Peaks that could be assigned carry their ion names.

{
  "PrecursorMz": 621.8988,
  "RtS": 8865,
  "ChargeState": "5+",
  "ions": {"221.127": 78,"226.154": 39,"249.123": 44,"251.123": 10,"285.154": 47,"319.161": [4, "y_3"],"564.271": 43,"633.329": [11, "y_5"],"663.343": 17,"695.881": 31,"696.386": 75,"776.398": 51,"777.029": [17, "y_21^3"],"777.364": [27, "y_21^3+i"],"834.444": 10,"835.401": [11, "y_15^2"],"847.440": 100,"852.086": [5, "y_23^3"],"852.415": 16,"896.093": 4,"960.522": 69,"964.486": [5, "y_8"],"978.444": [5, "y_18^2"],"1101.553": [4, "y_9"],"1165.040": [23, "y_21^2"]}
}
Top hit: TATFMPKPLYGDNGSGMHVHMSIWKDGK [0.45]; else TATFMPKPLYGDNGSGMHVHMSLWKDGK [0.45]
Precursor neutral mass: 3104.458 Da

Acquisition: The sample analysed here came from Pseudomonas putida KT2440. Sample conditions: strain: PaW85 (KT2440 isogenic); material: whole cells; genotype: rluA deletion; medium: M9 glucose + casamino acids; time: mid-log phase. Protein digestion was performed with trypsin. The instrument in this experiment was LTQ Orbitrap XL.